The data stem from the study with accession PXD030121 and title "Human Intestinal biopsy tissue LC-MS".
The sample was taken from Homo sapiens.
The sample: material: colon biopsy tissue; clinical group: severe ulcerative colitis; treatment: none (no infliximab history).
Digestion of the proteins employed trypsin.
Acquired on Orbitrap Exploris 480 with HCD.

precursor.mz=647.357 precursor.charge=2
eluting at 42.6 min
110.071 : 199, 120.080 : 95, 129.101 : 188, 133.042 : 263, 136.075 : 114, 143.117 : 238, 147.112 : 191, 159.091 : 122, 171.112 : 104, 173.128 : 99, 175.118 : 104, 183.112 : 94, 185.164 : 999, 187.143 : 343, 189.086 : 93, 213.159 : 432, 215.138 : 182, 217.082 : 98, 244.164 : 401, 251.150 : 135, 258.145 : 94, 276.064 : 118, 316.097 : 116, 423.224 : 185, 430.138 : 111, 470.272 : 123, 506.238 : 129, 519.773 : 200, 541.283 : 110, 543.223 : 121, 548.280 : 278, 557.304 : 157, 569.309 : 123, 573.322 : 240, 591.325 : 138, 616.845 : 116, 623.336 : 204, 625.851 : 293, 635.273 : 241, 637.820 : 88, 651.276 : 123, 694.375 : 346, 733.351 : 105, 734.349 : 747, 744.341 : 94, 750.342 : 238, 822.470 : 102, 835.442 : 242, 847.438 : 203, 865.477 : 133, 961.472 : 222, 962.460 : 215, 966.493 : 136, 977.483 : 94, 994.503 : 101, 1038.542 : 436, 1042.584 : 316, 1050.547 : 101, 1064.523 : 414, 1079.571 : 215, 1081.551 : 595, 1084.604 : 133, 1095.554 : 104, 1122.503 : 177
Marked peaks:
y1 +K: 147.112
y3 +FE: 423.224
y5 +SI: 623.336
y6 +A: 694.375
y7 +K[Carbamyl]: 865.477
y8 +E: 994.503
y9 +S: 1081.551
y9++: 541.283
b2 +LV: 213.159
y1-H2O: 129.101
y2-H2O: 258.145
y8-NH3: 977.483
y9-NH3: 1064.523
a2: 185.164
imm. F: 120.080
Interpretation: LVSEK[Carbamyl]ASIFEK, 90%
Modified residues: carbamylation on K5 | Formula: C58H96N14O19 | Theoretical neutral mass: 1292.6976 Da | Matched intensity: 32% | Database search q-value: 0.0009 | Protein match: Ladinin-1 (LAD1, O00515) | Residues: 255-265 | Precursor neutral mass: 1292.699 Da